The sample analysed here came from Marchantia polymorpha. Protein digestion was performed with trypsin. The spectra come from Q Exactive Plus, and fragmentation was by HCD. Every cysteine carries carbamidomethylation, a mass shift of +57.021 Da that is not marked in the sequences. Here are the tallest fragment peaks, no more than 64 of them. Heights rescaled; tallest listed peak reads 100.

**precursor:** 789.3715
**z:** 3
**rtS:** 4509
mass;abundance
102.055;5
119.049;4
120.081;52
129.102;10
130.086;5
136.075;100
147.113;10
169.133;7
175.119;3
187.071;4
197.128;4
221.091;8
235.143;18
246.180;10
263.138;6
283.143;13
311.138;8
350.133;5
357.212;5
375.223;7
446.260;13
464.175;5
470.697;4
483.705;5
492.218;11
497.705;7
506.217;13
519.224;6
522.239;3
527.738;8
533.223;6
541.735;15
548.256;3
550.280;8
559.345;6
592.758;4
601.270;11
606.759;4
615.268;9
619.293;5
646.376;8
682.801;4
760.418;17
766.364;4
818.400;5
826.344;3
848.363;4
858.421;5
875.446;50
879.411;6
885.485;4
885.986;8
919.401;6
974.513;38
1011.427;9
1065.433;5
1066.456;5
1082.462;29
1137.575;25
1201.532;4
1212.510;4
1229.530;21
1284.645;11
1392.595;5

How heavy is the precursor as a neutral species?
2365.093 Da; that is (m/z − 1.00728) times 3.

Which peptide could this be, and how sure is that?
YGENPHQNAAFYVDNSLAEVK, 99%

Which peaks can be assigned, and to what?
{"immonium E": 102.055, "immonium F": 120.081, "y1-H2O+": 129.102, "y1-NH3+": 130.086, "immonium Y": 136.075, "y1+": 147.113, "int. GE": 187.071, "b2+": 221.091, "int. YV-CO": 235.143, "y2+": 246.180, "int. YV": 263.138, "int. FY-CO": 283.143, "int. FY": 311.138, "b3+": 350.133, "y3-H2O+": 357.212, "y3+": 375.223, "y4+": 446.260, "b4+": 464.175, "b8++": 470.697, "b9-NH3++": 497.705, "b9++": 506.217, "b10-NH3++": 533.223, "b10++": 541.735, "int. PHQNA": 548.256, "y5+": 559.345, "b11-NH3++": 606.759, "b11++": 615.268, "int. PHQNAA": 619.293, "y6+": 646.376, "y7+": 760.418, "b7+": 826.344, "y8-NH3+": 858.421, "y8+": 875.446, "y9+": 974.513, "b9+": 1011.427, "b10-NH3+": 1065.433, "b10+": 1082.462, "y10+": 1137.575, "a11+": 1201.532, "b11-NH3+": 1212.510, "b11+": 1229.530, "y11+": 1284.645, "b12+": 1392.595}

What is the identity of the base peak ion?
m/z 136.075, ion immonium Y, the immonium ion of tyrosine.

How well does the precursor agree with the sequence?
The mass error is -2.0 ppm, as the calculated m/z is 789.3731.